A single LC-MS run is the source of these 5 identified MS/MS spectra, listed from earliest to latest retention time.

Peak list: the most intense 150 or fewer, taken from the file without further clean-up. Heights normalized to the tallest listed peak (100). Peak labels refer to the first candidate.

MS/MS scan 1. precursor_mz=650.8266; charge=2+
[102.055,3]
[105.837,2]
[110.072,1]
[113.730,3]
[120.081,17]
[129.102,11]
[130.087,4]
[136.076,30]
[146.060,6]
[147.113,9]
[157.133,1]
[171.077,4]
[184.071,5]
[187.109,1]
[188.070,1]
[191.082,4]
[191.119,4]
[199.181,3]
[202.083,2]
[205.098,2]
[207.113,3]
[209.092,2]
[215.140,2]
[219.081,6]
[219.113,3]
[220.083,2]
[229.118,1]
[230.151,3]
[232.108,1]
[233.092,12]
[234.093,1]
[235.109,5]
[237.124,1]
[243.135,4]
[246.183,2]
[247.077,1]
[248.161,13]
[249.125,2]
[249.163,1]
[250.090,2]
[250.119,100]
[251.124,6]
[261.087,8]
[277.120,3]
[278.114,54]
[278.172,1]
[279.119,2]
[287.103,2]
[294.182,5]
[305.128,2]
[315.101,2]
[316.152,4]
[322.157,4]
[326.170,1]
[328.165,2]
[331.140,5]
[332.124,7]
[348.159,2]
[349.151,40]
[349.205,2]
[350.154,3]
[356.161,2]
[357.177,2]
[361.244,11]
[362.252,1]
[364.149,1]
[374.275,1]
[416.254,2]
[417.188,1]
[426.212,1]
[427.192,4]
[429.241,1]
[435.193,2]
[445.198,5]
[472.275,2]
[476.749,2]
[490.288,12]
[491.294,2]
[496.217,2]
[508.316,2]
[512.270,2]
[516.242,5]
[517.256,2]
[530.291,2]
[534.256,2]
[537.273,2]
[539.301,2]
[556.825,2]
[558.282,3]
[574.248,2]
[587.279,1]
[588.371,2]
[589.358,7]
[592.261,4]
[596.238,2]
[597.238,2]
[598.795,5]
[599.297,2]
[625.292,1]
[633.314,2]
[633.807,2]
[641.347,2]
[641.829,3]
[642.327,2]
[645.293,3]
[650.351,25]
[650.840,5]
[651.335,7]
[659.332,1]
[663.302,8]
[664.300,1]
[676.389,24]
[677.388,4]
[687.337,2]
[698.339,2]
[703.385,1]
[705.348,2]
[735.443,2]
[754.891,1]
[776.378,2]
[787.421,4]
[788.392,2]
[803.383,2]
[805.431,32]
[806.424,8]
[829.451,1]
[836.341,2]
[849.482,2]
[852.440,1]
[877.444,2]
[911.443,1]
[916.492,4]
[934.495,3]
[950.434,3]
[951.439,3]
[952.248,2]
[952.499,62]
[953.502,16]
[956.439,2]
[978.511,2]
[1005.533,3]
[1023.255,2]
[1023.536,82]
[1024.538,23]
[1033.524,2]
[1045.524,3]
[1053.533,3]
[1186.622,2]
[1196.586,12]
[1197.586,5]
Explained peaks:
102.055 immonium E
120.081 immonium F
129.102 y1-H2O
130.087 y1-NH3
136.076 immonium Y
147.113 y1
187.109 int(SV)
191.119 int(AF-CO)
207.113 int(YA-CO)
215.140 int(IT)
219.113 int(AF)
229.118 int(VE)
230.151 y2-H2O
235.109 int(YA)
243.135 int(EI)
248.161 y2
249.125 int(FE-CO)
249.163 y2+i
250.119 a2
251.124 a2+i
261.087 b2-NH3
277.120 int(FE)
278.114 b2
279.119 b2+i
316.152 int(ESV)
331.140 b3-H2O
332.124 b3-NH3
348.159 int(AFE)
349.151 b3
350.154 b3+i
361.244 y3
364.149 int(FES)
472.275 y4-H2O
476.749 y8²⁺
490.288 y4
491.294 y4+i
496.217 b4
512.270 y9²⁺
589.358 y5
676.389 y6
677.388 y6+i
787.421 y7-H2O
805.431 y7
934.495 y8-H2O
952.499 y8
953.502 y8+i
1005.533 y9-H2O
1023.536 y9
1024.538 y9+i
Candidates:
  NYAFESVEITK - 99%
Modifications: none
Taxon: Cellulophaga lytica

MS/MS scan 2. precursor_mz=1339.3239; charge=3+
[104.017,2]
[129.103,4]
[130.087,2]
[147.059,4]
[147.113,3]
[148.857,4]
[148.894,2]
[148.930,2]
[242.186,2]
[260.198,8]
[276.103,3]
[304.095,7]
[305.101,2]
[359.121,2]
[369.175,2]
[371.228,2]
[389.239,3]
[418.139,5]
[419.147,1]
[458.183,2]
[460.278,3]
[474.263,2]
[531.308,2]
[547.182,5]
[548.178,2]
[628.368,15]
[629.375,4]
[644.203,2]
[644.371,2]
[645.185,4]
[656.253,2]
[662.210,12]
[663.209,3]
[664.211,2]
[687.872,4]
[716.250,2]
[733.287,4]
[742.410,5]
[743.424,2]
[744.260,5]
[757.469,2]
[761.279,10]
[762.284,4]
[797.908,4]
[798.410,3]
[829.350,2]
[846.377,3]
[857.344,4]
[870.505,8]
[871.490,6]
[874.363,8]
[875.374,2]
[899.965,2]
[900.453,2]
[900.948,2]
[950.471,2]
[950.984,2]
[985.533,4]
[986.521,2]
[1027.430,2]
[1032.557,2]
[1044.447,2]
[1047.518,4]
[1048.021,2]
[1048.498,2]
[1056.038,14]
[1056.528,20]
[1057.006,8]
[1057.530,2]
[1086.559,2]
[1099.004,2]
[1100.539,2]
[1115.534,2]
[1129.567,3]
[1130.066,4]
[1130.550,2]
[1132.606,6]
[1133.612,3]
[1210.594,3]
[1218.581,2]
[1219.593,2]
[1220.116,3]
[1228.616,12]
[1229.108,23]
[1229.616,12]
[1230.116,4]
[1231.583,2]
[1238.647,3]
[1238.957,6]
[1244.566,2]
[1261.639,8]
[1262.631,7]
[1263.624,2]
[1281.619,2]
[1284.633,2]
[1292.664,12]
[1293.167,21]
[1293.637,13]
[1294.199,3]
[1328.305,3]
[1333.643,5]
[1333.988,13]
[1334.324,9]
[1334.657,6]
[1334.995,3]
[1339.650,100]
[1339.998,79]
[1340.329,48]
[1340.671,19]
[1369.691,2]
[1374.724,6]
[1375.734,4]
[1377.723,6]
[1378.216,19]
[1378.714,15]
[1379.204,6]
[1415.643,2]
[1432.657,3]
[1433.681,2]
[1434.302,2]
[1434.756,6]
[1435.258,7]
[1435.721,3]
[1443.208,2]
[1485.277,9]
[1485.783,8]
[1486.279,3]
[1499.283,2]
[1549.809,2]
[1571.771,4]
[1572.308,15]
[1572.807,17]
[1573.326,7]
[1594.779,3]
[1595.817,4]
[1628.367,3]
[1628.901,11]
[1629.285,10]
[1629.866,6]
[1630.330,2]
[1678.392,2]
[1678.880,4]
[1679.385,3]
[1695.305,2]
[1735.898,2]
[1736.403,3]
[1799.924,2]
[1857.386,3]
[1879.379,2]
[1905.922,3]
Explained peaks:
129.103 y1-H2O
130.087 y1-NH3
147.059 a1
147.113 y1
242.186 y2-H2O
260.198 y2
276.103 a2
304.095 b2
305.101 b2+i
359.121 int(NED)
369.175 int(PAAE)
371.228 y3-H2O
389.239 y3
418.139 b3
460.278 y4
531.308 y5
547.182 b4
628.368 y6
629.375 y6+i
644.203 b5-H2O
645.185 b5-NH3
662.210 b5
663.209 b5+i
664.211 b5+2i
687.872 y12²⁺
733.287 a6
742.410 y7
744.260 b6-NH3
761.279 b6
762.284 b6+i
797.908 y14²⁺
798.410 y14²⁺+i
857.344 b7-NH3
870.505 y8
874.363 b7
875.374 b7+i
899.965 y16²⁺
950.471 y17²⁺
985.533 y9
1047.518 y19-NH3²⁺
1048.021 y19-NH3²⁺+i
1056.038 y19²⁺
1100.539 b19-H2O²⁺
1129.567 y20²⁺
1130.066 y20²⁺+i
1132.606 y10
1133.612 y10+i
1219.593 y22-H2O²⁺
1220.116 y22-NH3²⁺
1228.616 y22²⁺
1229.108 y22²⁺+i
1229.616 y22²⁺+2i
1230.116 y22²⁺+3i
1231.583 b22-NH3²⁺
1261.639 y11
1292.664 y23²⁺
1293.167 y23²⁺+i
1333.643 p-NH3³⁺
1333.988 p-NH3³⁺+i
1334.324 p-NH3³⁺+2i
1334.657 p-NH3³⁺+3i
1374.724 y12
1375.734 y12+i
1377.723 y25²⁺
1378.216 y25²⁺+i
1378.714 y25²⁺+2i
1415.643 b12-NH3
1432.657 b12
1433.681 b25-H2O²⁺
1628.367 y29²⁺
1629.285 b28-NH3²⁺
1799.924 y32²⁺
1905.922 b16
Candidates:
  C[+71.0371]ENEDVLC[+71.0371]TLGIKPTFPNTGFGYIEFDKNPAAEIK - 90%
Taxon: Cellulophaga lytica

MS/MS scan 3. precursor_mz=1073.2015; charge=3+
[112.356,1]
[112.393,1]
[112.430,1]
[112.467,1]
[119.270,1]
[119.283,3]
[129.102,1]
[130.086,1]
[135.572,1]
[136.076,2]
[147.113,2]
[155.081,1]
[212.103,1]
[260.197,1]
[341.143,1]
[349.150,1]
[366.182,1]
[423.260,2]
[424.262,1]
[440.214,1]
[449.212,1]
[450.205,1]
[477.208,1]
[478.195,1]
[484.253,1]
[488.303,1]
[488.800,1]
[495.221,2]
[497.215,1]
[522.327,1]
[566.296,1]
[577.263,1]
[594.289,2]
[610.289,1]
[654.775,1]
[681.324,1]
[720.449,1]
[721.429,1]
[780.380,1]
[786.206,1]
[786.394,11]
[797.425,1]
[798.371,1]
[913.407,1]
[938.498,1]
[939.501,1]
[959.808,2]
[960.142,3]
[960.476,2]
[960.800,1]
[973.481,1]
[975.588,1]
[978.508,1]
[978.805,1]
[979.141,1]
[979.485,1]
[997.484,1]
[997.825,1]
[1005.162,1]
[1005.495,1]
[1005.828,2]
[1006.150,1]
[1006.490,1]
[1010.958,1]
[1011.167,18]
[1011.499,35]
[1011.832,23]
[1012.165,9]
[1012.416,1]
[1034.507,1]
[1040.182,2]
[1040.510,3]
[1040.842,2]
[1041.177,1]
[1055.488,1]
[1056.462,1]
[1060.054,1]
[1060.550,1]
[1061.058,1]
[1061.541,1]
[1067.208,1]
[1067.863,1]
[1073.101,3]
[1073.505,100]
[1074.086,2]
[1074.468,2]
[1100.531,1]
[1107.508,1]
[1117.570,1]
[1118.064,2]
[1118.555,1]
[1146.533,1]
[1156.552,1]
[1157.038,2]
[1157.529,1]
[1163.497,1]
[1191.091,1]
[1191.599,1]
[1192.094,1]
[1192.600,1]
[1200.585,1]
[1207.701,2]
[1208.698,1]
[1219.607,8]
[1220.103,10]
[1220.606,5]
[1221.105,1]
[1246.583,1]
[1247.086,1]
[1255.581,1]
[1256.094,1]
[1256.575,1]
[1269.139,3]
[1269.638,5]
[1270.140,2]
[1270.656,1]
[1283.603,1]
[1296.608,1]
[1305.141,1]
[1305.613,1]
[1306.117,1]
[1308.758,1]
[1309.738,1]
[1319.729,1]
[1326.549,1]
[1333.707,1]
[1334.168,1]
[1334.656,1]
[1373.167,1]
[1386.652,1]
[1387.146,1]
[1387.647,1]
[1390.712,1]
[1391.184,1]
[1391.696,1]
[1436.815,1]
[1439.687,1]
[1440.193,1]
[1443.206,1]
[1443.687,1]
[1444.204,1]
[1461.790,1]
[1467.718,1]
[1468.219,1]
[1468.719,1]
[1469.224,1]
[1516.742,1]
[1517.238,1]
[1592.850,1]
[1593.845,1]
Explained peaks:
129.102 y1-H2O
130.086 y1-NH3
136.076 immonium Y
147.113 y1
260.197 y2
341.143 int(PNE)
423.260 y3
424.262 y3+i
440.214 int(PNEV)
488.303 y8²⁺
488.800 y8²⁺+i
495.221 int(PGPNE)
522.327 y4
594.289 int(PGPNEV)
681.324 b7
780.380 b8
975.588 y8
978.508 y17²⁺
1011.167 y27³⁺
1011.499 y27³⁺+i
1011.832 y27³⁺+2i
1012.165 y27³⁺+3i
1040.182 y28³⁺
1040.510 y28³⁺+i
1040.842 y28³⁺+2i
1041.177 y28³⁺+3i
1060.054 y18²⁺
1060.550 y18²⁺+i
1061.058 y18²⁺+2i
1067.208 p-H2O³⁺
1117.570 y19²⁺
1118.064 y19²⁺+i
1191.091 y20²⁺
1191.599 y20²⁺+i
1192.094 y20²⁺+2i
1192.600 y20²⁺+3i
1219.607 y21²⁺
1220.103 y21²⁺+i
1220.606 y21²⁺+2i
1221.105 y21²⁺+3i
1269.139 y22²⁺
1269.638 y22²⁺+i
1270.140 y22²⁺+2i
1319.729 y11
1461.790 y13
1467.718 y26²⁺
1468.219 y26²⁺+i
1468.719 y26²⁺+2i
1469.224 y26²⁺+3i
1592.850 y14
1593.845 y14+i
Candidates:
  VSPGPNEVGFDYSYIMAATQDRVPTVYIK - 99%
Modifications: none
Taxon: Cellulophaga lytica
Probably co-isolated: SFDFIVKTPPAAVQLLEAAK/2 at m/z 1073.11, with b5 610.289, b8 938.498, y12 1207.701, y13 1308.758

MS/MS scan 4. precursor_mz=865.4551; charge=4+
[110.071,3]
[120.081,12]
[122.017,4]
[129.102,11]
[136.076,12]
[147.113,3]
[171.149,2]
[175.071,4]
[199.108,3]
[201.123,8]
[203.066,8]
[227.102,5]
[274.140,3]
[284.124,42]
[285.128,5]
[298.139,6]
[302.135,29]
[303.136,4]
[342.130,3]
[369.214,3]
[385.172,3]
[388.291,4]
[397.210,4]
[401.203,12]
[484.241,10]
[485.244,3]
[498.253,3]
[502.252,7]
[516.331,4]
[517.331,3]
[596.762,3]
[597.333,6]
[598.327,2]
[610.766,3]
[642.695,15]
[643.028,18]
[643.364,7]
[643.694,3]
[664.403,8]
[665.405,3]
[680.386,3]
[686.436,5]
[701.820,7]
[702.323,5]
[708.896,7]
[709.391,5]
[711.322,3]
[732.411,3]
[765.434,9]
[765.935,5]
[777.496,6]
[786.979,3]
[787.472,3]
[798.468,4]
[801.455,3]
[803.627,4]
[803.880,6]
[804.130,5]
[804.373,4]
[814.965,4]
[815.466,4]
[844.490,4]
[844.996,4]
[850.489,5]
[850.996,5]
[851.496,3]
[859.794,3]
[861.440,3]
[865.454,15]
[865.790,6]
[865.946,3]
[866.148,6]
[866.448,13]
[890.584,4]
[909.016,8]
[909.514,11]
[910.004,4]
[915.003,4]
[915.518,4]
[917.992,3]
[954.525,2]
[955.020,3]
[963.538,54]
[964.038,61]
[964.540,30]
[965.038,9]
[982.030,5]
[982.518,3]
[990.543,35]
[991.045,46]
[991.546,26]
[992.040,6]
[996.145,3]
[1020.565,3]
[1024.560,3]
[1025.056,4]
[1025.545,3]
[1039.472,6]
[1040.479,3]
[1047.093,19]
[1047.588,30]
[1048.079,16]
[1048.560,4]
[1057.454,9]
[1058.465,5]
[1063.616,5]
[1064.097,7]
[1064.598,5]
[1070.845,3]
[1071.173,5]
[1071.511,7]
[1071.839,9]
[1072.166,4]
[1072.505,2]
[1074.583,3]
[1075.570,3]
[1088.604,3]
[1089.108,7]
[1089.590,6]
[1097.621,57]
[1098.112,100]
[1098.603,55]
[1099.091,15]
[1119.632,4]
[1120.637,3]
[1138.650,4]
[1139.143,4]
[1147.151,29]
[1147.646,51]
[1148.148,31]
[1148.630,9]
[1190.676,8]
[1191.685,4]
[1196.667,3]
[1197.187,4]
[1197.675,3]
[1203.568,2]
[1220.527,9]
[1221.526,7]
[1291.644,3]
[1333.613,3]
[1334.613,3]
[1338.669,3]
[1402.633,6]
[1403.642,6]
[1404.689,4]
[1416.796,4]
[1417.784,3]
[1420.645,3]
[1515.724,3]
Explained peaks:
110.071 immonium H
136.076 immonium Y
298.139 int(PEA)
397.210 int(PEAV)
516.331 y5
610.766 b10²⁺
642.695 y19³⁺
643.028 y19³⁺+i
643.364 y19³⁺+2i
643.694 y19³⁺+3i
680.386 y13²⁺
686.436 y7
701.820 b12-H2O²⁺
702.323 b12-H2O²⁺+i
708.896 y14²⁺
709.391 y14²⁺+i
765.434 y15²⁺
765.935 y15²⁺+i
801.455 y8
814.965 y16²⁺
815.466 y16²⁺+i
850.489 y17²⁺
850.996 y17²⁺+i
851.496 y17²⁺+2i
865.454 p⁴⁺
915.003 y18²⁺
954.525 y19-H2O²⁺
955.020 y19-NH3²⁺
963.538 y19²⁺
964.038 y19²⁺+i
964.540 y19²⁺+2i
965.038 y19²⁺+3i
1057.454 b9
1058.465 b9+i
1063.616 y21²⁺
1220.527 b10
1221.526 b10+i
1333.613 b11
1334.613 b11+i
1402.633 b12-H2O
1403.642 b12-H2O+i
1416.796 y14
1420.645 b12
1515.724 b13-H2O
Candidates:
  EGDNLHYDLYISIPEAVLGTSKEIDAVGGKVR - 90%
Modifications: none
Taxon: Cellulophaga lytica
Probably co-isolated: DSVVTIYEDRLIANDLIFEKLK/3 at m/z 865.48, with y1 147.113, b2 203.066, b3 302.135, y3 388.291, b4 401.203, b5 502.252, y5 664.403, y10 1190.676

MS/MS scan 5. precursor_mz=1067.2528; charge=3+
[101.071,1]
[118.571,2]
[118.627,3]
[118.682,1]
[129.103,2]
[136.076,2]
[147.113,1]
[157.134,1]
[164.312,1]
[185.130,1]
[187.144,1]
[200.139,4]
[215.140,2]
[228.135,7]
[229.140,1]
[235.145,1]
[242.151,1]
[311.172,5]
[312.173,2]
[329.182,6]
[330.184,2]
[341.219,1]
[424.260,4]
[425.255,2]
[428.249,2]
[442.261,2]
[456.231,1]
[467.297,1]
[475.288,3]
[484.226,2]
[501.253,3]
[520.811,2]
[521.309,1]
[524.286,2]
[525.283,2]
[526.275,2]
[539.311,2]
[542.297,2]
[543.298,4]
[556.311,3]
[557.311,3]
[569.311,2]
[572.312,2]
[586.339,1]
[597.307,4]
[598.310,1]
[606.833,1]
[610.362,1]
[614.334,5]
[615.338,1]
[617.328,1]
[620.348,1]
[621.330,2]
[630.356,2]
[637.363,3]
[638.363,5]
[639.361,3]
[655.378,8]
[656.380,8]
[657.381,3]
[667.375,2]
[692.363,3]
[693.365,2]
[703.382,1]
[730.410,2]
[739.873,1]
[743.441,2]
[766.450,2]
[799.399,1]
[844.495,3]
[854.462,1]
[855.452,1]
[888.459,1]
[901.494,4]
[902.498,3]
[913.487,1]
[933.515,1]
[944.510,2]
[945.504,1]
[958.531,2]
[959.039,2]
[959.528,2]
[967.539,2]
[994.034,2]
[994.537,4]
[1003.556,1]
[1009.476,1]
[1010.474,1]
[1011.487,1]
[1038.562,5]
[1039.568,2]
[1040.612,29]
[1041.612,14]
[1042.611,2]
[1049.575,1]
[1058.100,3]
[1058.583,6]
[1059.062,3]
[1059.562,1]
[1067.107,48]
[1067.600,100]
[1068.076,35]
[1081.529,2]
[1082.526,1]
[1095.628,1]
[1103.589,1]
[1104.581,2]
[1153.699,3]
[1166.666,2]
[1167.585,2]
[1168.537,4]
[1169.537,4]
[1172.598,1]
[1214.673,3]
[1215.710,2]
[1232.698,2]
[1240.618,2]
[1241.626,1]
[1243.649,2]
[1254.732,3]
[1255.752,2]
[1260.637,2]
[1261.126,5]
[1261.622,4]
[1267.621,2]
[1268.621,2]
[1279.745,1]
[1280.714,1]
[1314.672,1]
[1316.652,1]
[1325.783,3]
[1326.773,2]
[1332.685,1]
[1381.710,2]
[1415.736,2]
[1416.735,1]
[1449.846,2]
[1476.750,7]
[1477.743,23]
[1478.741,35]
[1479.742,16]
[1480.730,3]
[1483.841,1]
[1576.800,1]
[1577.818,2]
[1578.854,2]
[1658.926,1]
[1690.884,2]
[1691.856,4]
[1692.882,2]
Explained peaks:
101.071 immonium Q
129.103 y1-H2O
136.076 immonium Y
147.113 y1
157.134 a2
185.130 b2
242.151 int(ALG)
341.219 int(LLN)
520.811 y9²⁺
521.309 y9²⁺+i
525.283 b5-H2O
526.275 b5-NH3
543.298 b5
586.339 a6
597.307 b6-NH3
598.310 b6-NH3+i
614.334 b6
615.338 b6+i
617.328 int(PAYLTA)
630.356 y5
667.375 int(PVTLQQ)
743.441 y6
844.495 y7
1040.612 y9
1041.612 y9+i
1042.611 y9+2i
1058.583 b10
1153.699 y10
1254.732 y11
1325.783 y12
1483.841 y14
Candidates:
  ALLNMAPAYLTALGTQSSAATIPVTLQQVQK - 90%
Modifications: none
Taxon: Cellulophaga lytica
Probably co-isolated: NITINVPIVSAAMDTVTESR/2 at m/z 1066.06, with b2 228.135, b3 329.182, b5 556.311, b6 655.378, y6 692.363

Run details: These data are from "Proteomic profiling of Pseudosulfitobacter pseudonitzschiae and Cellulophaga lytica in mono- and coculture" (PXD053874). Species in the dataset: Cellulophaga lytica and Pseudosulfitobacter pseudonitzschiae. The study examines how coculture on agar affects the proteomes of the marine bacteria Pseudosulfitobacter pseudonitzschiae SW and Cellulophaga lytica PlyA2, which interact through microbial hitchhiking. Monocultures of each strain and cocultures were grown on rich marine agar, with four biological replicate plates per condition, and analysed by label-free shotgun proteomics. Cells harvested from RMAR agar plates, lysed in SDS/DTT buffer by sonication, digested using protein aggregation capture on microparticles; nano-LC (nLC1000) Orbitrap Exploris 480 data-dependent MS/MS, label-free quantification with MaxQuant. Conditions of this sample: material: cells from agar colonies; medium: RMAR agar (1.2% agar). Peptides were generated by digestion with trypsin. Peptides were fragmented with HCD and the spectra were recorded on Orbitrap Exploris 480.